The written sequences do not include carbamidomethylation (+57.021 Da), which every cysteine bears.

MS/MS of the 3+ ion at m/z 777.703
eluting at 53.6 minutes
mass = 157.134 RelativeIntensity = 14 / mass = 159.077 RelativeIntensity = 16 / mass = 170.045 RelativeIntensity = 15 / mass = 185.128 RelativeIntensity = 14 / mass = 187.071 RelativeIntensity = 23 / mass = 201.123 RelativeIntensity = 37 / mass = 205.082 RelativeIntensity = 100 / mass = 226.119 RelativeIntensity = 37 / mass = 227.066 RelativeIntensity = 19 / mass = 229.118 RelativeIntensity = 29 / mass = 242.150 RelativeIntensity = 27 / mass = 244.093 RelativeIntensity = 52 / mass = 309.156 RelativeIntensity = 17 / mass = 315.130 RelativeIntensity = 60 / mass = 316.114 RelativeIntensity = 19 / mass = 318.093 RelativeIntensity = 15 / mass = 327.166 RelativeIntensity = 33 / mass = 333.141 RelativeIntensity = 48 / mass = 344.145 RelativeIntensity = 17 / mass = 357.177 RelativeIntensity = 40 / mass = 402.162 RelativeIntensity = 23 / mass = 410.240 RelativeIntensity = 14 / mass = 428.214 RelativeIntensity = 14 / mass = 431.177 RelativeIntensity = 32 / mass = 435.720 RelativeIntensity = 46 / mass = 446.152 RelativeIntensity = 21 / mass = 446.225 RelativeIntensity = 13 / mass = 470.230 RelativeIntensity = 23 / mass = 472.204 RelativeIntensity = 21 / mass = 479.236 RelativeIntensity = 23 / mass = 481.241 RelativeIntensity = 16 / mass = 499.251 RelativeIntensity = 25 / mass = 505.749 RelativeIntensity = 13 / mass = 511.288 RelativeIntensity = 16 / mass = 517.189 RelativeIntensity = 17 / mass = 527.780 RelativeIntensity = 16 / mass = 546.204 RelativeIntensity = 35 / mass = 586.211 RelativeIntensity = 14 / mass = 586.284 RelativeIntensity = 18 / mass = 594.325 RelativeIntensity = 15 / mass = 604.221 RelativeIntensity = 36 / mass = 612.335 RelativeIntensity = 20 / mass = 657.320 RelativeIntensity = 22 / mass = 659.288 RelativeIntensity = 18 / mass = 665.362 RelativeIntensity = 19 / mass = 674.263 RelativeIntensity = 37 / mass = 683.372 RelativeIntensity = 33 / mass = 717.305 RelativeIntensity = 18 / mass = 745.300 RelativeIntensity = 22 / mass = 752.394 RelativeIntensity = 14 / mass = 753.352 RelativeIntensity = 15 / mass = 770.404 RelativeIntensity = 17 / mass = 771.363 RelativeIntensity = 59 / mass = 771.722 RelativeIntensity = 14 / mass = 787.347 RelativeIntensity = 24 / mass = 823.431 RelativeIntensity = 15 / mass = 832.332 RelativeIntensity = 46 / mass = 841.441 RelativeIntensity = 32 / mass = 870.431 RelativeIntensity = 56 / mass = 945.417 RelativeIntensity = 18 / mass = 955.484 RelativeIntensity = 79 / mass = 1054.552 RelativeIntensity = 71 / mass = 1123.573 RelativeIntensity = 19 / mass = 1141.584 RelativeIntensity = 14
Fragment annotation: 205.082: y2 +DA; 333.141: y3 +Q; 446.225: y4 +L; 185.128: b2 +LA; 410.240: b4 +PQ; 511.288: b5 +T; 612.335: b6 +T; 683.372: b7 +A; 770.404: b8 +S; 841.441: b9 +A; 955.484: b10 +N; 1054.552: b11 +V; 1141.584: b12 +S; 187.071: y2-H2O; 315.130: y3-H2O; 316.114: y3-NH3; 428.214: y4-H2O; 594.325: b6-H2O; 665.362: b7-H2O; 752.394: b8-H2O; 823.431: b9-H2O; 1123.573: b12-H2O; 157.134: a2; 159.077: int AS; 201.123: int DI-CO; 226.119: int PQ; 229.118: int DI; 242.150: int LQ; 244.093: int QD; 309.156: int PQT-H2O; 318.093: int DSD; 327.166: int PQT; 344.145: int DID; 357.177: int DLQ; 402.162: int SAQD; 431.177: int DSDI; 446.152: int QDSD; 472.204: int DLQD; 499.251: int PQTTA; 586.284: int PQTTAS
Proposed sequence: LAPQTTASANVSAQDSDIDLQDA (confidence 99%)
PTMs: none
Chemical formula: C95H155N27O41
Calculated monoisotopic mass: 2330.0874 Da
Share of listed intensity explained: 65%
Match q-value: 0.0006
Source protein: DNA replication licensing factor MCM7 (MCM7, P38132)
Position in protein: 823-845
Order not shown by the fragments: L1-A2, P3-Q4, A13-D19, D22-A23

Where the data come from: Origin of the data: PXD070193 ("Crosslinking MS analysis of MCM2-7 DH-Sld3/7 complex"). Taxonomy: Saccharomyces cerevisiae. Experimental condition: run type: fraction series; material: purified MCM2-7 double hexamer-Sld3/Sld7 protein complex; treatment: BS3 crosslinking; dose: 5 mM BS3; extract: tryptic peptides, size exclusion enriched crosslinked peptides; fraction: SEC fraction 8. Proteolysis was carried out with trypsin. Which instrument? Orbitrap Fusion Lumos.